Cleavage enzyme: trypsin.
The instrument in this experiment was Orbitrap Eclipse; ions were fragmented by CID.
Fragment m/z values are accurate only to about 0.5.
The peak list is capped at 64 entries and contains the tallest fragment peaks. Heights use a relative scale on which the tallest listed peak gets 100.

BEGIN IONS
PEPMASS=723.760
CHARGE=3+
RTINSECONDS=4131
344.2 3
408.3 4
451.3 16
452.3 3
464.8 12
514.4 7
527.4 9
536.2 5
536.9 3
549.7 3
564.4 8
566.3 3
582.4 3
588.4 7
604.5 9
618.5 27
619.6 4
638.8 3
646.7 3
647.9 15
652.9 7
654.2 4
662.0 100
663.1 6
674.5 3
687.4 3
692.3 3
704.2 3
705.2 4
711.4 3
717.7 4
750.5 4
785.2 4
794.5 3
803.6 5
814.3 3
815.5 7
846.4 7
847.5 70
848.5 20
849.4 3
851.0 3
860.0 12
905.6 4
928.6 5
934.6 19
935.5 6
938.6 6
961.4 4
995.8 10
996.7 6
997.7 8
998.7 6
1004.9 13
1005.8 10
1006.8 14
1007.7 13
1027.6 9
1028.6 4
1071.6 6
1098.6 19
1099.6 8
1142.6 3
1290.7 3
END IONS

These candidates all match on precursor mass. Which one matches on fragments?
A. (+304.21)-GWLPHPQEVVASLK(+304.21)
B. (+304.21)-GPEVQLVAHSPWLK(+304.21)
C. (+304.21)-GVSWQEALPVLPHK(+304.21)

Option B, (+304.21)-GPEVQLVAHSPWLK(+304.21).

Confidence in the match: 0.99
Fragment assignments: [(451.3, "y1"), (452.3, "y1 iso1"), (464.8, "b6++"), (514.4, "b7++"), (564.4, "y2"), (588.4, "b3"), (618.5, "b9++"), (662.0, "b10++"), (687.4, "b4"), (750.5, "y3"), (815.5, "b5"), (847.5, "y4"), (848.5, "y4 iso1"), (860.0, "b13++"), (928.6, "b6"), (934.6, "y5"), (935.5, "y5 iso1"), (1027.6, "b7"), (1028.6, "b7 iso1"), (1071.6, "y6"), (1098.6, "b8"), (1099.6, "b8 iso1"), (1142.6, "y7")]